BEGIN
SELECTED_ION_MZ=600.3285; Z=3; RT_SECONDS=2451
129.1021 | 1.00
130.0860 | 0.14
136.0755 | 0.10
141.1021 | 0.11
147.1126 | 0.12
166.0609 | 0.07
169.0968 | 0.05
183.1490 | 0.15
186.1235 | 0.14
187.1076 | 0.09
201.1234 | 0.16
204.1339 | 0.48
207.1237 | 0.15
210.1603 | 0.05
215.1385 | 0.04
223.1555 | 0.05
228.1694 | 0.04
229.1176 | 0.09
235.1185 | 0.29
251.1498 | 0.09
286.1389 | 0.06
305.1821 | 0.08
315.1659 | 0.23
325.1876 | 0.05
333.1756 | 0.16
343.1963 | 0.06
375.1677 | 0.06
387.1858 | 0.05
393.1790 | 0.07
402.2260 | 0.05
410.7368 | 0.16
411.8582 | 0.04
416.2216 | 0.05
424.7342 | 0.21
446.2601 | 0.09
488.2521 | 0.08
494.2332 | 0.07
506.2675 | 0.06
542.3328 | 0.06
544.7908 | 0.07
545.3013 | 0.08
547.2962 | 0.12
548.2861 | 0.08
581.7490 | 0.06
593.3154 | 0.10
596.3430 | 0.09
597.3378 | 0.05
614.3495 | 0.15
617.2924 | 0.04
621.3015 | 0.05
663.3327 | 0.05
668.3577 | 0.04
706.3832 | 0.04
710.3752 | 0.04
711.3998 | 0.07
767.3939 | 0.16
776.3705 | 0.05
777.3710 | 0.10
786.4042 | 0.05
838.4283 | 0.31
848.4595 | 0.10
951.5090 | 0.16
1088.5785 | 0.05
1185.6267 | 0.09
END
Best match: KVDIGTPHIAGYTLEGK (very high, 99%)
Chemical formula: C81H131N21O25; Precursor mass error: +0.7 ppm; Backbone bonds with an ion: 12 of 16; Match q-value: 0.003; Protein: Erythronate-4-phosphate dehydrogenase (pdxB, Q8XCR0); Neutral mass: 1797.964 Da; Peptide ends: one end was not made by the enzyme
Peak assignments: 147.1126: y1 | 204.1339: y2 | 333.1756: y3 | 446.2601: y4 | 710.3752: y6 | 767.3939: y7 | 838.4283: y8 | 951.5090: y9 | 1088.5785: y10 | 544.7908: y10^2 | 1185.6267: y11 | 593.3154: y11^2 | 786.4042: y15^2 | 228.1694: b2 | 343.1963: b3 | 614.3495: b6 | 711.3998: b7 | 848.4595: b8 | 424.7342: b8^2 | 545.3013: b11^2 | 129.1021: y1-H2O | 130.0860: y1-NH3 | 186.1235: y2-H2O | 187.1076: y2-NH3 | 315.1659: y3-H2O | 210.1603: b2-H2O | 325.1876: b3-H2O | 596.3430: b6-H2O | 416.2216: b8-NH3^2 | 668.3577: b13-H2O^2 | 201.1234: int. DI-CO | 207.1237: int. PH-CO | 215.1385: int. TL | 223.1555: int. HI-CO | 229.1176: int. DI | 235.1185: int. PH | 251.1498: int. HI | 286.1389: int. DIG | 387.1858: int. DIGT | 393.1790: int. AGYT | 136.0755: imm. Y

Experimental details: Origin (species): Escherichia coli. Digestion was done with trypsin. How were the spectra acquired? On Q Exactive, using HCD.